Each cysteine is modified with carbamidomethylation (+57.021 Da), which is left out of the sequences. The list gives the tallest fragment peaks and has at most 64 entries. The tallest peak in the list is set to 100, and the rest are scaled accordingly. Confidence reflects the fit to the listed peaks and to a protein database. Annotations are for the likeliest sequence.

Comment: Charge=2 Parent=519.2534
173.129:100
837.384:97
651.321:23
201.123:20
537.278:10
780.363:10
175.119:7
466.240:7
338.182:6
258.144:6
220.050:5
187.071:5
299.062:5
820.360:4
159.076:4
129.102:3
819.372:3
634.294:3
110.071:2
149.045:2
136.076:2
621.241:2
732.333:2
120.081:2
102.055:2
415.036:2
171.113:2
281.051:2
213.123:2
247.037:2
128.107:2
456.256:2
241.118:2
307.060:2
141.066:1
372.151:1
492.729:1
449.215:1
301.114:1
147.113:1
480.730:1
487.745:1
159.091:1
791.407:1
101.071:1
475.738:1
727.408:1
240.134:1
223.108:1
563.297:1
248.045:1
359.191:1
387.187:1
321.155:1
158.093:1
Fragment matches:
imm. Q 101.071
imm. E 102.055
imm. Y 136.076
y1-NH3 158.093
int GE-CO 159.076
int LG 171.113
a2 173.129
y1 175.119
int GE 187.071
b2 201.123
b3-H2O 240.134
b3 258.144
int GEN 301.114
y2-NH3 321.155
y2 338.182
a4 359.191
int GENA 372.151
b4 387.187
y3-NH3 449.215
y3 466.240
y8^2+ 475.738
y4 537.278
y5-NH3 634.294
y5 651.321
y6 780.363
y7-H2O 819.372
y7-NH3 820.360
y7 837.384
Call: SLGENAQYR
Certainty: firm, 99%
Formula: C43H68N14O16; Monoisotopic mass: 1036.4938 Da; Explained intensity: 86%; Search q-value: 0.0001; From protein: Large ribosomal subunit protein uL10 (rplJ, A0A2A2UBH8); Residues: 42-50; Taxon: Streptomyces albidoflavus; Order not fixed by the main ion series: none

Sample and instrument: Protease used: trypsin. Spectra from Orbitrap Exploris 480, fragmentation method HCD.